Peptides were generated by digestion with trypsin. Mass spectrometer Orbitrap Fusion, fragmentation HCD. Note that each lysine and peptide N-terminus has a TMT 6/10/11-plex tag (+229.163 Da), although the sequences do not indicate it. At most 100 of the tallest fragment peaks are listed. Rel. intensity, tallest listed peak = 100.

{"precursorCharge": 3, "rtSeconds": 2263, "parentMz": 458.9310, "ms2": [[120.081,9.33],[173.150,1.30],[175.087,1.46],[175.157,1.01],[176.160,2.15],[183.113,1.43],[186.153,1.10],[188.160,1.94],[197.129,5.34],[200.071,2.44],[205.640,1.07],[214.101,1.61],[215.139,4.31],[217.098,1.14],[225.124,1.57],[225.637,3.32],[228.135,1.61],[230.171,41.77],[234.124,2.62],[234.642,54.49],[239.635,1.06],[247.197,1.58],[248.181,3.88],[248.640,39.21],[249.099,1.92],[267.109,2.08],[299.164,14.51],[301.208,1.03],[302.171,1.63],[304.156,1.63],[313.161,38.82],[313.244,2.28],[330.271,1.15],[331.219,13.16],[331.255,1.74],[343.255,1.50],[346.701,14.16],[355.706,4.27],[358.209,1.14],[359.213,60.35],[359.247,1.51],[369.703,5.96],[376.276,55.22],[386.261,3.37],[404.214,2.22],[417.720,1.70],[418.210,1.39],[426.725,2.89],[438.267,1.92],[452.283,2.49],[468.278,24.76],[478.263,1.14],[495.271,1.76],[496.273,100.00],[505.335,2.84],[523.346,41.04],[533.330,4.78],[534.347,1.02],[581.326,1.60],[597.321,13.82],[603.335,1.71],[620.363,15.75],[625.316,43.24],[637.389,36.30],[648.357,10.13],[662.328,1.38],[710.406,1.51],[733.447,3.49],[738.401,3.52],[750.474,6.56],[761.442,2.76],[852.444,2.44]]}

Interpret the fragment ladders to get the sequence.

The 3+ precursor ion, m/z 458.9310, has neutral mass 1373.771 Da.

y series (read from the C-terminus; start 19.018, water plus a proton):
y1 376.276: +357.258 = K(+229.16)
y2 523.346: +147.070 = F
y3 637.389: +114.043 = N
y4 750.474: +113.085 = L/I
MH+ - last y ion: 624.30 = a gap, not read here

b ladder (N-terminus first), start = proton (1.007):
b1 359.213: +358.206 = E with the terminal +229.16
b2 496.273: +137.060 = H
b3 625.316: +129.043 = E
b4 738.401: +113.085 = L/I
b5 852.444: +114.043 = N
Step from the final b ion to the whole peptide (MH+ - H2O): 504.32 = tentatively F + K(+229.16), order unknown

EHELNFK, calculated mass 1373.771 Da, is the peptide that was matched. Note that the steps do not separate L from I.

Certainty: 0.99
Explained peaks: 376.276 -> y1, 523.346 -> y2, 637.389 -> y3, 750.474 -> y4, 359.213 -> b1, 496.273 -> b2, 248.640 -> b2(2+), 625.316 -> b3, 313.161 -> b3(2+), 738.401 -> b4, 369.703 -> b4(2+), 852.444 -> b5, 426.725 -> b5(2+), 359.247 -> y1-NH3, 505.335 -> y2-H2O, 620.363 -> y3-NH3, 733.447 -> y4-NH3, 478.263 -> b2-H2O, 239.635 -> b2-H2O(2+), 304.156 -> b3-H2O(2+), 417.720 -> b5-H2O(2+), 418.210 -> b5-NH3(2+), 331.219 -> a1, 468.278 -> a2, 597.321 -> a3, 710.406 -> a4, 228.135 -> int(LN), 249.099 -> int(HE-H2O), 267.109 -> int(HE), 120.081 -> imm(F), 230.171 -> intact tag